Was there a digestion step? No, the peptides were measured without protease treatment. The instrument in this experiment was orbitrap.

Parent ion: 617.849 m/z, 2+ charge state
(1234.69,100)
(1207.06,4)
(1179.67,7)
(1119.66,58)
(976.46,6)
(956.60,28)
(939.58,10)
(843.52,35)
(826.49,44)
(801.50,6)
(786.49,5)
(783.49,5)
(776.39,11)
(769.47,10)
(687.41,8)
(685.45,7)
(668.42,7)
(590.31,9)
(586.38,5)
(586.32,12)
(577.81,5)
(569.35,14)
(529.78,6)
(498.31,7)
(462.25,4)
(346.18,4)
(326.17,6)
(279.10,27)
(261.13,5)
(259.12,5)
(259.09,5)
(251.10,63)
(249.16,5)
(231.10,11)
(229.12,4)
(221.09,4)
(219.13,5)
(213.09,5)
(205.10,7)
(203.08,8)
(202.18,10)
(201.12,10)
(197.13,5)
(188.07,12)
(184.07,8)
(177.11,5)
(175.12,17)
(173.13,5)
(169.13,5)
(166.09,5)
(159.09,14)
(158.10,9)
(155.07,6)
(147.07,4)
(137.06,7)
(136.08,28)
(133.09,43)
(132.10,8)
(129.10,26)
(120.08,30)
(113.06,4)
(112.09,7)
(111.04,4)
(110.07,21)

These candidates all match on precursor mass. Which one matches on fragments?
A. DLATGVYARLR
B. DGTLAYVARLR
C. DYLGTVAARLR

Candidate C.

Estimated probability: 99%
Peak assignments:
112.09  R-17 immonium
136.08  Y immonium
173.13  internal TV-28
175.12  y1
201.12  internal TV
251.10  a2
279.10  b2
498.31  y4-17
569.35  y5-17
586.38  y5
668.42  y6-17
685.45  y6
769.47  y7-17
786.49  y7
826.49  y8-17
843.52  y8
939.58  y9-17
956.60  y9
1119.66  y10
1234.69  prec